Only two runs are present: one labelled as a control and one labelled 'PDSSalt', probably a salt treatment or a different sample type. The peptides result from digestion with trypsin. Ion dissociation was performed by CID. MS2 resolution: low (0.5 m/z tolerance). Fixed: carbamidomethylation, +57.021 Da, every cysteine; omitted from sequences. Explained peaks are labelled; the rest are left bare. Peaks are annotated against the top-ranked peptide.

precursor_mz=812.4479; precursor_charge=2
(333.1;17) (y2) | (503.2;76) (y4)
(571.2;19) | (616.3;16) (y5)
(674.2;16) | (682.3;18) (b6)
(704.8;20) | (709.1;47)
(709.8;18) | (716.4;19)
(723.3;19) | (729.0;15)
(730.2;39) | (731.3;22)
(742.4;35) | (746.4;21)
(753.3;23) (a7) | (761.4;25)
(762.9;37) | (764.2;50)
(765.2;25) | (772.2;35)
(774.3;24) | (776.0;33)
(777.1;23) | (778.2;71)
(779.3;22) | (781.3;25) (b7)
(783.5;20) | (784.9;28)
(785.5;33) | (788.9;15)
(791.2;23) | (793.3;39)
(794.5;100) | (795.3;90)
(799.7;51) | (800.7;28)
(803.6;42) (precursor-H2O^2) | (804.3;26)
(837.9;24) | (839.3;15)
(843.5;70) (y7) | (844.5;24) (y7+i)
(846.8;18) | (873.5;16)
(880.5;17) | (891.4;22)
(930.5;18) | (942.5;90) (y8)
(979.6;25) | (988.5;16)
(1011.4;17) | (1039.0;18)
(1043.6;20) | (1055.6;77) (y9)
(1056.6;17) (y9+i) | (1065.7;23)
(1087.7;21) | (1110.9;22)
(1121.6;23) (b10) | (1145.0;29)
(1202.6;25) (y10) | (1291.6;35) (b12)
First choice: YSGNFLVNLLGIWK (99%)
Mods: none; Chemical formula: C79H118N18O19; Monoisotopic mass: 1622.8821 Da; Matched intensity: 29%; Bonds covered: 7 of 13; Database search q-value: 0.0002; Precursor neutral mass: 1622.881 Da; Order not shown by the fragments: Y1-N4, N8-L9, G11-I12, W13-K14